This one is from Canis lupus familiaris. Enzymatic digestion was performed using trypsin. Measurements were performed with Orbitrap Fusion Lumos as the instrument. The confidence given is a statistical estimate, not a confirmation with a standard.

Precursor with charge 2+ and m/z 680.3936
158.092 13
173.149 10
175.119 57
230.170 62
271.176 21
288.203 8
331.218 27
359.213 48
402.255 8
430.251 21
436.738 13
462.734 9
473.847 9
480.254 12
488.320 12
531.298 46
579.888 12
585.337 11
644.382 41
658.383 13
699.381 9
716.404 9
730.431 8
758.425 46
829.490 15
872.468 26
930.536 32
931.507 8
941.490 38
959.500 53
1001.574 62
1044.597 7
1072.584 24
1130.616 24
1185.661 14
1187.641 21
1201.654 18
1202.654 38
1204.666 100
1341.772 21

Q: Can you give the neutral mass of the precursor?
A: Computed: 1358.773 Da. Method: (m/z − 1.00728) × 2.

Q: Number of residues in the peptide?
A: Number of residues: 10.

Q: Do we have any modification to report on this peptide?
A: Modified: yes (a TMT 6/10/11-plex tag on the N-terminus).

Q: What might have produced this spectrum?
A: (tmt)-EATLNNSLLR [99%]

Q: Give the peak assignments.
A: [(175.119, "y1"), (288.203, "y2"), (488.320, "y4"), (716.404, "y6"), (829.490, "y7"), (930.536, "y8"), (1001.574, "y9"), (359.213, "b1"), (430.251, "b2"), (531.298, "b3"), (644.382, "b4"), (758.425, "b5"), (872.468, "b6"), (959.500, "b7"), (1072.584, "b8"), (1185.661, "b9"), (158.092, "y1-NH3"), (271.176, "y2-NH3"), (585.337, "y5-NH3"), (699.381, "y6-NH3"), (941.490, "b7-H2O"), (331.218, "a1"), (402.255, "a2"), (730.431, "a5"), (931.507, "a7"), (230.170, "intact tag")]

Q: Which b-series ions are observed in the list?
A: b1, b2, b3, b4, b5, b6, b7, b8 and b9.

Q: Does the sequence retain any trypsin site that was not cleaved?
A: It has none.

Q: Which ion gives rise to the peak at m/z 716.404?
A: Peak at m/z 716.404, assigned y6: the last 6 residues (NNSLLR), charge 1+.